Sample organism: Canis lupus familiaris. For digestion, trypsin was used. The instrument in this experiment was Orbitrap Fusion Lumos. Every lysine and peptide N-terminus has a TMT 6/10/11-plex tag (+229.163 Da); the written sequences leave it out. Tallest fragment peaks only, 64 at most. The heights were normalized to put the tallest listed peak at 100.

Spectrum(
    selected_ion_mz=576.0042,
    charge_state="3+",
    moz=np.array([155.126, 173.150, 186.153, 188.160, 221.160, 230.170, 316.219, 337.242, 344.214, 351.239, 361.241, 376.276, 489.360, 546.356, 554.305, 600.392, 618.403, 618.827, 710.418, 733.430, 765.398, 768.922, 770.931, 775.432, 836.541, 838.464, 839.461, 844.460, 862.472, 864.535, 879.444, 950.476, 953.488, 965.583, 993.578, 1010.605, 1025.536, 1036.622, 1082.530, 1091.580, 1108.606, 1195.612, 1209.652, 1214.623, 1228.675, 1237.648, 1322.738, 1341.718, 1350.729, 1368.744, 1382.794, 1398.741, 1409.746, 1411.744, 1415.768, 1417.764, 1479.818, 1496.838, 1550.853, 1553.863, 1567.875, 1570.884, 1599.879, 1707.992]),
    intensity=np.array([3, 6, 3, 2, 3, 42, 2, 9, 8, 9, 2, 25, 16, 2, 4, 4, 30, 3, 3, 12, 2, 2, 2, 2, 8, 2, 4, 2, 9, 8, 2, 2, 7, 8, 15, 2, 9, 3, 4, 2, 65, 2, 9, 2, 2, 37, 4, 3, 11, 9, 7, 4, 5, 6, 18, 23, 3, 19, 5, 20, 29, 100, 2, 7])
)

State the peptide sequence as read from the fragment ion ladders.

Given a precursor m/z of 576.0042 and a charge of 3+, the neutral mass equals 1724.991 Da.

Reading the y ions from the C-terminus, with water plus a proton (19.018) as the start:
y1 376.276: +357.258 = K(+229.16)
y2 489.360: +113.084 = L/I
y3 618.403: +129.043 = E
y4 733.430: +115.027 = D
y5 862.472: +129.042 = E
y6 1025.536: +163.064 = Y
y7 1382.794: +357.258 = K(+229.16)
From the last y ion to the whole peptide (MH+): 343.20 = N with the terminal +229.16

b ladder (N-terminus first), start = proton (1.007):
b1 344.214: +343.207 = N with the terminal +229.16
b3 864.535: +520.321 = perhaps K(+229.16) + Y (order unknown)
b4 993.578: +129.043 = E
b5 1108.606: +115.028 = D
b6 1237.648: +129.042 = E
b7 1350.729: +113.081 = L/I
From: last b ion; to: whole peptide (MH+ - H2O); difference: 357.26 = K(+229.16)

matched_peptide = NKYEDEIK; calculated_mass = 1724.992 Da. Caveat: nothing in these steps tells L from I.

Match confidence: 99%
What each peak is: 1108.61: b5, 230.17: cleaved tag, 1237.65: b6, 618.40: y3, 376.28: y1, 489.36: y2, 993.58: b4, 733.43: y4, 1350.73: b7, 1209.65: a6, 862.47: y5, 351.24: b2++, 1025.54: y6, 836.54: a3, 864.54: b3, 965.58: a4, 344.21: b1, 1382.79: y7, 1322.74: a7, 600.39: y3-H2O, 316.22: a1, 844.46: y5-H2O, 765.40: internal KYED, 1091.58: b5-NH3